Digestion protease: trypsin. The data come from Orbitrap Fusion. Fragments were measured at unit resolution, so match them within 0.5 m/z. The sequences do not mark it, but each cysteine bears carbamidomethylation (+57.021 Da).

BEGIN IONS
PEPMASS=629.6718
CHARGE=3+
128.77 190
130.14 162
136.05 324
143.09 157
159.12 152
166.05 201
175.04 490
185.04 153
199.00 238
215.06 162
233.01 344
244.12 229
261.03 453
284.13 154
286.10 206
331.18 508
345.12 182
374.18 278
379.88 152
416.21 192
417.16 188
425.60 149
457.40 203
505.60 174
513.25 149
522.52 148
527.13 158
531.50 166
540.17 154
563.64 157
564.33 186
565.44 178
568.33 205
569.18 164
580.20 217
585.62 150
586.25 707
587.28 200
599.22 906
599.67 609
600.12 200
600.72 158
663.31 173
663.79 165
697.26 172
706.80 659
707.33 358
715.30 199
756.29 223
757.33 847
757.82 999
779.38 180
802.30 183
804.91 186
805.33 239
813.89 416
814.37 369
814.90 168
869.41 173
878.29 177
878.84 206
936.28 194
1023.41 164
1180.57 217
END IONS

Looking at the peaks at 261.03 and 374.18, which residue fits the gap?
A residue mass of 113.08, that of leucine or isoleucine (L/I), matches the observed gap of 113.15.

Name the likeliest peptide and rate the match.
MEITSKPVELEAIDRR - firm, 99%

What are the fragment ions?
y2²⁺ = 166.05, y1 = 175.04, a2 = 233.01, b2 = 261.03, y2 = 331.18, b3 = 374.18, y15³⁺ = 586.25, y10²⁺ = 599.22, y11²⁺ = 663.31, y12²⁺ = 706.80, y13²⁺ = 757.82, b14²⁺ = 779.38, y14²⁺ = 813.89, y15²⁺ = 878.84

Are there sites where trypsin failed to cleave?
The missed-cleavage count is 1, with no cut after R15.